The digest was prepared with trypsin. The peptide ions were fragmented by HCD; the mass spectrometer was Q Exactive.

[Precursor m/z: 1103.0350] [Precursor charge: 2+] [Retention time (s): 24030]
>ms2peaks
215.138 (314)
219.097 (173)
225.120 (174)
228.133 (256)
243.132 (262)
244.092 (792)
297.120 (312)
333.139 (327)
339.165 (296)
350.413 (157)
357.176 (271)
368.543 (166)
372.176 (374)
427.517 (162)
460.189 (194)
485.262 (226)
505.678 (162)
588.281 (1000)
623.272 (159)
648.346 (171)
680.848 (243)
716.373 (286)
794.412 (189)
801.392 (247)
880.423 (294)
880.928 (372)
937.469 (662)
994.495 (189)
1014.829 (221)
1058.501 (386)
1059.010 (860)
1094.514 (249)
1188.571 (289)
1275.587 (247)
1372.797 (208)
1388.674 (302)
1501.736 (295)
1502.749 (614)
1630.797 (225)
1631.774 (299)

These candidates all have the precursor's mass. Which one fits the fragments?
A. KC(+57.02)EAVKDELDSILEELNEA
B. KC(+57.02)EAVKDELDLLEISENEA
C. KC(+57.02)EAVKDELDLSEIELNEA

Answer: A

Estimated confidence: 99%
Peak assignments:
219.097: y2+
333.139: y3+
339.165: ELN-H2O internal
357.176: ELN internal
372.176: LEE internal
460.189: C(+57.02)EAV internal
485.262: ILEE internal
588.281: b5+
716.373: b6+
880.423: b15++
880.928: b15++ M+1
1058.501: b18++
1059.010: b18++ M+1
1094.514: p-NH3++
1188.571: b10+
1275.587: b11+
1388.674: b12+
1501.736: b13+
1630.797: b14+